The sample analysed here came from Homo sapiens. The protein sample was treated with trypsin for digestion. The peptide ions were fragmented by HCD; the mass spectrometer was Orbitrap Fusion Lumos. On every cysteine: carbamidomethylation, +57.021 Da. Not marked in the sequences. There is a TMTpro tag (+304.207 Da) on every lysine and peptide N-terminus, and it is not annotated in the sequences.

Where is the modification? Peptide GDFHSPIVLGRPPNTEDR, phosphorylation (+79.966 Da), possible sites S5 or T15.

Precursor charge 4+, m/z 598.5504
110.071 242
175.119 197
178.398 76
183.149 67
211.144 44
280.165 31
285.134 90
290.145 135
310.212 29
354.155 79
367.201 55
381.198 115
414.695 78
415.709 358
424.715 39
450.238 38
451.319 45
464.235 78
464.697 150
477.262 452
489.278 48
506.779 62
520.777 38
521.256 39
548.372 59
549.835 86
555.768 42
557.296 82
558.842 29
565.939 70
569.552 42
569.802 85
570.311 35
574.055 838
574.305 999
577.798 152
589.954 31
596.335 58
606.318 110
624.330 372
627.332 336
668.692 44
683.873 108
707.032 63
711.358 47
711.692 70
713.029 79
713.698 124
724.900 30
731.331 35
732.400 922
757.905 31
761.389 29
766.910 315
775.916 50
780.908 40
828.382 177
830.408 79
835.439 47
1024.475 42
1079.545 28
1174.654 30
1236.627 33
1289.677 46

Fits S5, not T15: y11^2 at 627.332, y13^2 at 732.400 and y7 at 828.382. It sits on S5: GDFHS(ph)PIVLGRPPNTEDR.

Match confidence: confident
Marked peaks:
110.071,H immonium
175.119,y1
183.149,int. PI-CO
211.144,int. PI
285.134,int. FH
290.145,y2
310.212,int. PIV
381.198,b4^2
414.695,y7^2
415.709,b5-H3PO4^2
464.235,b6-H3PO4^2
464.697,b5^2
477.262,b2
520.777,b7-H3PO4^2
521.256,y9^2
570.311,b8-H3PO4^2
574.055,parent-H3PO4^4
574.305,parent-H3PO4^4 iso1
577.798,y10^2
589.954,y15^3
596.335,a3
606.318,b3-H2O
624.330,b3
627.332,y11^2
683.873,y12^2
731.331,y6
732.400,y13^2
761.389,b4
766.910,y14-H3PO4^2
828.382,y7
830.408,b5-H3PO4
835.439,y15-H3PO4^2
1024.475,y9-NH3
1236.627,y11-NH3